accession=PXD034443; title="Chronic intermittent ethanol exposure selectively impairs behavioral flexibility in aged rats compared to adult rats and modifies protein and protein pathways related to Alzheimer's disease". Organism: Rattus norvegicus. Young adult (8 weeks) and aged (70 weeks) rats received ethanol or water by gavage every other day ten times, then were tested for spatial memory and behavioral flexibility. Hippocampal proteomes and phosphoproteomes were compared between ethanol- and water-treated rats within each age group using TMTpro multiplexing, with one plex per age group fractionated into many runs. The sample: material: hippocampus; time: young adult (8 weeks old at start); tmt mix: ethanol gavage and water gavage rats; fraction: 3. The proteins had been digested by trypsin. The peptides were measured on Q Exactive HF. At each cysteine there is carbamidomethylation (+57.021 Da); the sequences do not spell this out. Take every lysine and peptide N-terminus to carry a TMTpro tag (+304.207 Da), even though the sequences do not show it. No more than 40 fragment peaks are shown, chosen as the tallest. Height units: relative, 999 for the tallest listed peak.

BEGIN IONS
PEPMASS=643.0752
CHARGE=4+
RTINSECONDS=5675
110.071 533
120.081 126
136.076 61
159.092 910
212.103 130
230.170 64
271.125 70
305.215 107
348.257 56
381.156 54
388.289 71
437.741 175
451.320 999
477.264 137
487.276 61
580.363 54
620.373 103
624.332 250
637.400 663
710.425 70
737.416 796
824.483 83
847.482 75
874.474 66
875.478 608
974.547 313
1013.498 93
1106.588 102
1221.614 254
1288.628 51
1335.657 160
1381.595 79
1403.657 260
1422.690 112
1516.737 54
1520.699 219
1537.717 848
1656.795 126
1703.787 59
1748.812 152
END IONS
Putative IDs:
#1 GDFIHVMDNSDPNWWK [very likely]
Molecular formula: C105[13C]14H171N25[15N]4O32S | Monoisotopic mass: 2568.2717 Da | Matched intensity: 58% | Cleavages seen: 7 of 15 | From protein: Growth factor receptor-bound protein 2 (Grb2, P62994) | Taxon: Rattus norvegicus | Observed mass: 2568.272 Da | Residues the ladder does not order: G1-D2, M7-W14
Identified fragments: 110.071 (imm(H)), 120.081 (imm(F)), 159.092 (imm(W)), 212.103 (int(PN)), 305.215 (whole tag), 437.741 (b5^2+), 451.320 (y1), 477.264 (b2), 487.276 (b6^2+), 620.373 (y2-17), 624.332 (b3), 637.400 (y2), 737.416 (b4), 874.474 (b5), 1403.657 (b10-17)